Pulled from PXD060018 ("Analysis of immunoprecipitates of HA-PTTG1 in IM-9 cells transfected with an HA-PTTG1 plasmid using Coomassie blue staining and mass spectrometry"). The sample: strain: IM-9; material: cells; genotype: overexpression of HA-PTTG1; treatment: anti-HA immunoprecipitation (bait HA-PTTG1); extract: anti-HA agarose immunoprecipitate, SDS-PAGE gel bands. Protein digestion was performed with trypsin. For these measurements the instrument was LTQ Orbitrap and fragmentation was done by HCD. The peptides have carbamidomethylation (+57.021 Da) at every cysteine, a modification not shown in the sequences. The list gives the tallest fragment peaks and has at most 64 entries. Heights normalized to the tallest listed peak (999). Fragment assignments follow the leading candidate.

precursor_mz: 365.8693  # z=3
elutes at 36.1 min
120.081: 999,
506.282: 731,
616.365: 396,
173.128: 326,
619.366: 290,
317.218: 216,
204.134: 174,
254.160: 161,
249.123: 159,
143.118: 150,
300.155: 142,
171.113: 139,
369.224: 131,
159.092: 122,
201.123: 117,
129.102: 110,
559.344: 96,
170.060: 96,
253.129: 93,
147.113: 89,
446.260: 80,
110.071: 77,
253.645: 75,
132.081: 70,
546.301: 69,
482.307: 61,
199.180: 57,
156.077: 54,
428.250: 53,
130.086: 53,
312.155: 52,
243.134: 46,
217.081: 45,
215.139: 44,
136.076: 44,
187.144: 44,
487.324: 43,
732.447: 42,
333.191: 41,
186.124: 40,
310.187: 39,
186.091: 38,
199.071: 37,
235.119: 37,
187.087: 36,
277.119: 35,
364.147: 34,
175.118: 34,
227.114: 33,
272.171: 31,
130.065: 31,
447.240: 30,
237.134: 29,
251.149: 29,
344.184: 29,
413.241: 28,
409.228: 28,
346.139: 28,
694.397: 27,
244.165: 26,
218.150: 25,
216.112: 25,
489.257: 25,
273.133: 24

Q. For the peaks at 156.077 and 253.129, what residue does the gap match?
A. The residue mass of proline (P) is 97.053, which matches the gap of 97.052.

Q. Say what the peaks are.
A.
| m/z | ion |
|---|---|
| 156.077 | y1+ +H |
| 253.129 | y2+ +P |
| 409.228 | y3+ +R |
| 506.282 | y4+ +P |
| 253.645 | y4++ |
| 619.366 | y5+ +L |
| 310.187 | y5++ |
| 732.447 | y6+ +I |
| 277.119 | b2+ +FE |
| 364.147 | b3+ +S |
| 235.119 | y2-H2O+ |
| 489.257 | y4-NH3+ |
| 346.139 | b3-H2O+ |
| 249.123 | a2+ |
| 173.128 | internal SI-CO |
| 199.071 | internal ES-H2O |
| 201.123 | internal SI |
| 217.081 | internal ES |
| 254.160 | internal PR |
| 110.071 | immonium H |
| 120.081 | immonium F |

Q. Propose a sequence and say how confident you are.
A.
#1 FESILPRPH - confident, 99%

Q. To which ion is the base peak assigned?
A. m/z 120.081 is due to immonium F, that is, the immonium ion of phenylalanine.